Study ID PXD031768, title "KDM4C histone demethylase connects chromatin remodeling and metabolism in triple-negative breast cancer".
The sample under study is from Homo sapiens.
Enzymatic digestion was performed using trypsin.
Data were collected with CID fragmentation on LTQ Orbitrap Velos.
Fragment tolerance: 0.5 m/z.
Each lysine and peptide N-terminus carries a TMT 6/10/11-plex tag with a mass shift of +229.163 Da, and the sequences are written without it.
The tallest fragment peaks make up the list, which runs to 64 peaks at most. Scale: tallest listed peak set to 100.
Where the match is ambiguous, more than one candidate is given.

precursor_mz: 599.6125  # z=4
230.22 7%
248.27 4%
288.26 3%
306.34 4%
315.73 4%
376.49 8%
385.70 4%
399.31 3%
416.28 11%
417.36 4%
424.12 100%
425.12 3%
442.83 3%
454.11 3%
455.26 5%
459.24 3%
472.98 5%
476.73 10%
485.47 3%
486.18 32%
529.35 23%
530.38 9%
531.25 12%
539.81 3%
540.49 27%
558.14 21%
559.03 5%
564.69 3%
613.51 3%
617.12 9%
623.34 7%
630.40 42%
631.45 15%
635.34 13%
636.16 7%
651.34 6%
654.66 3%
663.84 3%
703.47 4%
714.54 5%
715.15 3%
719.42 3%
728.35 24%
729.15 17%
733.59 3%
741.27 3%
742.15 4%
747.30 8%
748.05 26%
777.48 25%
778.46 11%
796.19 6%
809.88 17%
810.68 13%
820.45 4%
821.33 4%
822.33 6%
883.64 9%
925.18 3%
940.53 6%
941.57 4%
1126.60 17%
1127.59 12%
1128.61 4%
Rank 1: KKPLDGEYFTLQIR
Posterior probability: 99%
Close rivals: none found
Molecular formula: C103[13C]12H186N23[15N]3O28 | Calculated monoisotopic mass: 2394.4244 Da | Precursor mass error: -1.4 ppm | Bonds covered: 8 of 13 | Measured neutral mass: 2394.421 Da
Fragment assignments:
b5+++	424.12
y5	630.40
b7+++	486.18
b8+++	540.49
y6	777.48
b7++	728.35
y4	529.35
y9	1126.60
b8++	809.88
y5 M+1	631.45
b5++	635.34
y9 M+1	1127.59
y6 M+1	778.46
y3	416.28
y4 M+1	530.38
b9++	883.64
y7	940.53
b2++	472.98
y7 M+1	941.57
y5++	315.73
y3 M+1	417.36
y2	288.26